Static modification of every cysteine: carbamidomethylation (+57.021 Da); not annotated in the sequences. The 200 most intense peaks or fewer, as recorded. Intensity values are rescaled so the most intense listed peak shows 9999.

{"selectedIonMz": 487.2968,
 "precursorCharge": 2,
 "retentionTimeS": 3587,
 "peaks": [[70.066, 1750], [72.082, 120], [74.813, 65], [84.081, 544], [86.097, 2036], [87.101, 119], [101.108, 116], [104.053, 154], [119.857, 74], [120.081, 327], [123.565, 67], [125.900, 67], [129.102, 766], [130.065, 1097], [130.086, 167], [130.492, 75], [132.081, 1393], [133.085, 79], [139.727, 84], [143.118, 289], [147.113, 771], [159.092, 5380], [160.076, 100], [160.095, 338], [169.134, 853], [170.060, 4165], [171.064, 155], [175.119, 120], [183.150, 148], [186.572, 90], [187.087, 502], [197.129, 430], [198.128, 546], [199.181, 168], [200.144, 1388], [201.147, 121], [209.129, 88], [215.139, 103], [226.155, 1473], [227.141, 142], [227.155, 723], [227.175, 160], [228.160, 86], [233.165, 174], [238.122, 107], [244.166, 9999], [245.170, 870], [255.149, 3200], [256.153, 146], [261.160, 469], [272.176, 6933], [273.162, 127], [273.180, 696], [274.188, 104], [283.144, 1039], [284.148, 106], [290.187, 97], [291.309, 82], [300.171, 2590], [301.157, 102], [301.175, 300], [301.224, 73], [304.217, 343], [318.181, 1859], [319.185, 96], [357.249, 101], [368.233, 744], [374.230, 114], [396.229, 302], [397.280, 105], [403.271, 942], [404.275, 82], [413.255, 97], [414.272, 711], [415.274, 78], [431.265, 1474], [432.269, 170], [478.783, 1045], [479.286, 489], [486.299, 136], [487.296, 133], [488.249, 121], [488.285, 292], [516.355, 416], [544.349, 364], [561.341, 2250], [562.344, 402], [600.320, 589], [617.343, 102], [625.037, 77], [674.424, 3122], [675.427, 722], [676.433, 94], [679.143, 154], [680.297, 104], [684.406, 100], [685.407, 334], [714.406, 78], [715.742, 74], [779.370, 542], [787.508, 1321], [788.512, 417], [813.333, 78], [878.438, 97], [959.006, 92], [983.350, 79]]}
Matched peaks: y1 147.11, y2 244.17, y3 357.25, y4 414.27, y5 561.34, y6 674.42, y7 787.51, b2 300.17, b3 413.26, b5 617.34, y1-H2O 129.10, y1-NH3 130.09, y2-H2O 226.16, y2-NH3 227.14, a2 272.18, precursor-NH3(2+) 478.78, precursor(2+) 487.30, internal LI-CO 199.18, internal LI 227.18, internal IF-CO 233.17, internal IF 261.16, internal IFG 318.18, internal LIFG 431.27, imm P 70.07, imm K-NH3 84.08, imm L/I 86.10, imm K 101.11, imm F 120.08, imm W 159.09, imm L/I iso1 87.10, imm W iso1 160.10, y2 iso1 245.17, a2 iso1 273.18, b2 iso1 301.18, internal IFG iso1 319.19, y4 iso1 415.27, internal LIFG iso1 432.27, precursor-NH3(2+) iso1 479.29, y5 iso1 562.34, y6 iso1 675.43, y6 iso2 676.43, y7 iso1 788.51
Candidates:
  WLIFGIPK [99%]
Molecular formula: C51H76N10O9 | Calculated monoisotopic mass: 972.5797 Da | Precursor error: -0.6 ppm | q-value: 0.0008 | Protein: Ferredoxin--NADP reductase (petH, Q55318) | Protein positions: 298-305 | Observed mass: 972.579 Da | Termini: one end was not made by the enzyme

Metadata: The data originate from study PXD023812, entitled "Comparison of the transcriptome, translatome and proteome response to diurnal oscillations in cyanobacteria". The sample was taken from Synechocystis sp. PCC 6803 substr. GT-I. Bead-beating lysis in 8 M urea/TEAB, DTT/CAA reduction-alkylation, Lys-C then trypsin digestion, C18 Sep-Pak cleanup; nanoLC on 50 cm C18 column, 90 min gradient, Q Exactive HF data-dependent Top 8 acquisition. The proteins were cleaved with trypsin. Tandem mass spectra were obtained on Q Exactive HF by means of HCD fragmentation.